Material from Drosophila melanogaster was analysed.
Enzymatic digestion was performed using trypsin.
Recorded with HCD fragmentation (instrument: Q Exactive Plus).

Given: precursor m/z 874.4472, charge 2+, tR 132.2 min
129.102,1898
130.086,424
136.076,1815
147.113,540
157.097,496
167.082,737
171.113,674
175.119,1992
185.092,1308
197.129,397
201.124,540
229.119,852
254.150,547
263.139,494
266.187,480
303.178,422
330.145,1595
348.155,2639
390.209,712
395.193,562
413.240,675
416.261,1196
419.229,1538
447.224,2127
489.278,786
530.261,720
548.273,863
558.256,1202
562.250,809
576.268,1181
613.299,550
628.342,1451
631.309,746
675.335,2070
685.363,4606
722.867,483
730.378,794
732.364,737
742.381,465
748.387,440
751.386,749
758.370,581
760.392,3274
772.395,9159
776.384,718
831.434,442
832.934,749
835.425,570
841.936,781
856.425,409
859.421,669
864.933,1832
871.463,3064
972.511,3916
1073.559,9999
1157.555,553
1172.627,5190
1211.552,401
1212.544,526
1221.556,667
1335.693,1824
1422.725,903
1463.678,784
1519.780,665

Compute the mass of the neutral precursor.
1746.880 Da; that is (m/z − 1.00728) times 2.

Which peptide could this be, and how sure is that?
#1 LDPSYVTTVSGPDLQR [firm, 99%]

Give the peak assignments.
136.076 Imm-Y, 157.097 int PS-28, 167.082 int PS-18, 175.119 y1, 185.092 int PS, 201.124 a2, 229.119 b2, 263.139 int YV, 303.178 y2, 330.145 int PSY-18, 348.155 int PSY, 395.193 b4-18, 416.261 y3, 447.224 int PSYV, 548.273 a5, 558.256 b5-18, 576.268 b5, 628.342 y5, 675.335 b6, 685.363 y6, 748.387 a7, 751.386 y14-18^2, 758.370 b7-18, 760.392 y14^2, 772.395 y7, 776.384 b7, 859.421 b8-18, 871.463 y8, 972.511 y9, 1073.559 y10, 1172.627 y11, 1335.693 y12, 1422.725 y13, 1519.780 y14

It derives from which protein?
Shattered (shtd, Q9VXV3), residues 1941 to 1956.